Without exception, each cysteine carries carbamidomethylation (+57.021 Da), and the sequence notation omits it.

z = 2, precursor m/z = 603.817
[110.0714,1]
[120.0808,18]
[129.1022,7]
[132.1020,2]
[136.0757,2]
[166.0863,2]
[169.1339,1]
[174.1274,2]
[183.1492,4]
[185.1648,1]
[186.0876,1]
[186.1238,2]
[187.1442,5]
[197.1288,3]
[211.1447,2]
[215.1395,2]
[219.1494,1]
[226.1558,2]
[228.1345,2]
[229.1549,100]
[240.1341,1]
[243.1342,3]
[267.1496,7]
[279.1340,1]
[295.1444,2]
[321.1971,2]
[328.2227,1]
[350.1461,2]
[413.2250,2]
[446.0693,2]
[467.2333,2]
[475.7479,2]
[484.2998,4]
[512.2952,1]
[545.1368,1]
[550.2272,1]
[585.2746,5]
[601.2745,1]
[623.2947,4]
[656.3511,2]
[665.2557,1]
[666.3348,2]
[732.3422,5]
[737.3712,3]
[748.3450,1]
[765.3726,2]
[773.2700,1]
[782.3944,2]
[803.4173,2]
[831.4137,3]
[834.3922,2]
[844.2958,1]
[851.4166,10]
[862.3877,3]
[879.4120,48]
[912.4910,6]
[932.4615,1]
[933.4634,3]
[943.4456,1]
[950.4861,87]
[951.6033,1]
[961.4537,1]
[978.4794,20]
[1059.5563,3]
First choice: FFGDRAANVPL
Posterior probability: 99%
Mods: none
Theoretical neutral mass: 1205.6193 Da
Explained intensity: 79%
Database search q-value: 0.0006
Marked peaks:
  132.1020 y1
  229.1549 y2
  328.2227 y3
  912.4910 y9
  1059.5563 y10
  295.1444 b2
  623.2947 b5
  765.3726 b7
  879.4120 b8
  978.4794 b9
  211.1447 y2-H2O
  748.3450 b7-NH3
  862.3877 b8-NH3
  961.4537 b9-NH3
  267.1496 a2
  737.3712 a7
  851.4166 a8
  950.4861 a9
  169.1339 internal-VP-CO
  186.0876 internal-AN
  197.1288 internal-VP
  413.2250 internal-RAAN
  120.0808 imm. F

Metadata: Species of origin: Caenorhabditis elegans. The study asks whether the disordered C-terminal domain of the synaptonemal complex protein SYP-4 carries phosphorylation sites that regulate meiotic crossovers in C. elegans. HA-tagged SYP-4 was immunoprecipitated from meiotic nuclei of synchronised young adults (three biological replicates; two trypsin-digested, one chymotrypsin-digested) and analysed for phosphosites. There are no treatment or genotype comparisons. Experimental condition: strain: syp-4::ha(ie29); gfp::cosa-1(meIs8); genotype: HA-tagged SYP-4, GFP-tagged COSA-1; material: meiotic nuclei from germline; time: young adult (48 hours after L1); medium: peptone-enriched nematode growth medium with E. coli OP50; treatment: bait: anti-HA antibody (SYP-4::HA); extract: anti-HA immunoprecipitation, in-gel digestion. Digestion enzyme: chymotrypsin.